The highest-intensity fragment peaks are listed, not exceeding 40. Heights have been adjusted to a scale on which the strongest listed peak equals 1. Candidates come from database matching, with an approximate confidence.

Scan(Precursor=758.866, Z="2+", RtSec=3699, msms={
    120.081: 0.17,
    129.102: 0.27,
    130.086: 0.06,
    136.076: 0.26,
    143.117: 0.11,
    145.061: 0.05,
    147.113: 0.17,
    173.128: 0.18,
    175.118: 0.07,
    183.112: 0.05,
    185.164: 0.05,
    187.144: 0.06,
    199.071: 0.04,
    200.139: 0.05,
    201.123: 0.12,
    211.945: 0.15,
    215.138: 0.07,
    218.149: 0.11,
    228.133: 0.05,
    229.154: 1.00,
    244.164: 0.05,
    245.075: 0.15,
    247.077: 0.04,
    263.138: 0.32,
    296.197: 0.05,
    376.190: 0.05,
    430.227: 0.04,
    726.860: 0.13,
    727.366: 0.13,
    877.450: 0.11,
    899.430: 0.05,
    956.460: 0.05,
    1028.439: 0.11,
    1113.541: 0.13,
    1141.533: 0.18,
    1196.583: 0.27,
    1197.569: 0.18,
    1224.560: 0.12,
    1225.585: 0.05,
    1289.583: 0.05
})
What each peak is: 229.154 = y2 +PL, 376.190 = y3 +M[Oxidation], 145.061 = b2 +SG, 899.430 = b9, 956.460 = b10 +G, 1141.533 = b12 +GQ, 1224.560 = b13-CH4SO, 1113.541 = a12, 726.860 = precursor-CH4SO^2, 120.081 = Imm-F, 727.366 = precursor-CH4SO^2 iso1
ID: SGAPRPGFEGGQM[Oxidation]PL - 90%
Modified residues: oxidation on M13
Explained intensity: 39%
Observed mass: 1515.717 Da
Order not shown by the fragments: S1-G2, A3-E9, G11-Q12, P14-L15

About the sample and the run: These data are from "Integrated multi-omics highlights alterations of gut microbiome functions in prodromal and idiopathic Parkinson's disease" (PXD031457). Sample conditions: organism: human gut metagenome; material: feces. Cleaved with trypsin. Which instrument? Q Exactive HF.